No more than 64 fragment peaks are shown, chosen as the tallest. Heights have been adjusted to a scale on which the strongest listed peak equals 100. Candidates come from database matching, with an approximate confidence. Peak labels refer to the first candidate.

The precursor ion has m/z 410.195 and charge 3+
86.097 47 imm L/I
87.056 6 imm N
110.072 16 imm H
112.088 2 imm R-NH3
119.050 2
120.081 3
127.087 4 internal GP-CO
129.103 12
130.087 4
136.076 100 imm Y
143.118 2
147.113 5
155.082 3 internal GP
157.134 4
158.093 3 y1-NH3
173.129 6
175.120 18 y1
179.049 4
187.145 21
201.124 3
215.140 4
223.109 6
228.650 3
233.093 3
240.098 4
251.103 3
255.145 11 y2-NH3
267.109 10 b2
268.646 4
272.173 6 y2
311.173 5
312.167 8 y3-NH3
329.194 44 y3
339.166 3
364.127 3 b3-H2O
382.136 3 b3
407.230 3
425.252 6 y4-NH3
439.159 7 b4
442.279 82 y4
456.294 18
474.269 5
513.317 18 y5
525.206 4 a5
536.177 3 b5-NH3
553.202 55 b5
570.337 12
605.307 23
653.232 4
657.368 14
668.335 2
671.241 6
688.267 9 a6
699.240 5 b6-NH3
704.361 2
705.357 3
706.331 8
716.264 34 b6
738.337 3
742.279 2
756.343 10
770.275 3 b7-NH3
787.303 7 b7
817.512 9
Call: HEDGNYALGPR - 0.99
Formula: C52H77N17O18
Theoretical neutral mass: 1227.5632 Da
Precursor neutral mass: 1227.563 Da
Residues the ladder does not order: H1-E2

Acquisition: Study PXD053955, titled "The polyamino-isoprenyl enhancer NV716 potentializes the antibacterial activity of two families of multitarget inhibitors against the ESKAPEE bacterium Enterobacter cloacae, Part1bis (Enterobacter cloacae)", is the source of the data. The specimen is from Enterobacter cloacae. Sample conditions: strain: ATCC 23355; material: cell lysate; extract: streptavidin enrichment of click-labelled proteins. The peptides result from digestion with trypsin. The experiment used Q Exactive Plus as its mass spectrometer. The peak lists were processed by MaxQuant, which moves fragments of known charge to their 1+ m/z.